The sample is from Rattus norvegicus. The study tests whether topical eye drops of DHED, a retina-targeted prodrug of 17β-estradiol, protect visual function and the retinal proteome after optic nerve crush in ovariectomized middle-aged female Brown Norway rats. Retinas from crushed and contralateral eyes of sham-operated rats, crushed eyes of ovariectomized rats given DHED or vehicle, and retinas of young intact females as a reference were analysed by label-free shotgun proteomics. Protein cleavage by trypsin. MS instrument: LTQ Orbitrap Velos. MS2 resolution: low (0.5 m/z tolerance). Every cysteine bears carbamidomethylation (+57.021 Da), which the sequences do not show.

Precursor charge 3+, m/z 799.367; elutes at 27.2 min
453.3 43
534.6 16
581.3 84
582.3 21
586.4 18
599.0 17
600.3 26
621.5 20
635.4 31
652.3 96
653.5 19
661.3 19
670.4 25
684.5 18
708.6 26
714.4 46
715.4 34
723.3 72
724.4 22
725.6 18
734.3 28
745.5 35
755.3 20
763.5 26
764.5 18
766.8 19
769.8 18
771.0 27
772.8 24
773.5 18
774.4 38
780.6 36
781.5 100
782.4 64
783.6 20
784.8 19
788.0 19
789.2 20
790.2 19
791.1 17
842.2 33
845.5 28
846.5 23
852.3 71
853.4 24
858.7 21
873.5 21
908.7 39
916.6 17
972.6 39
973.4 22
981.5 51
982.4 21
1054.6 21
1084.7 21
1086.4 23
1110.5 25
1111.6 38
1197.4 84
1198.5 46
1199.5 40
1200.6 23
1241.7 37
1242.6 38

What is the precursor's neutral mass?
Applying (m/z − 1.00728) × 3 yields 2395.079 Da.

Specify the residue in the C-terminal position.
Arginine, R.

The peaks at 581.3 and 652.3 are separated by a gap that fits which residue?
The step is 71.0; alanine (A) has residue mass 71.0 and matches it.

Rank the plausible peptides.
1. VEKEEVSGGGGGISEEEAAQYDR: secure

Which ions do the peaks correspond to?
652.3 (y5), 1197.4 (y10), 581.3 (y4), 723.3 (y6), 852.3 (y7), 981.5 (y8), 714.4 (b6), 1198.5 (y10 isotope), 453.3 (y3), 972.6 (b20 2+ or b10), 908.7 (b19 2+), 1111.6 (b22 2+), 842.2 (y17 2+), 708.6 (b15 2+), 600.3 (b13 2+), 1110.5 (y9), 853.4 (y7 isotope), 772.8 (b16 2+), 1086.4 (b12), 724.4 (y6 isotope), 982.4 (y8 isotope), 582.3 (y4 isotope), 1084.7 (y21 2+), 653.5 (y5 isotope), 769.8 (y15 2+), 684.5 (y12 2+)

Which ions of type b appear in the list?
b6, b12, b13, b15, b16, b19 and b22.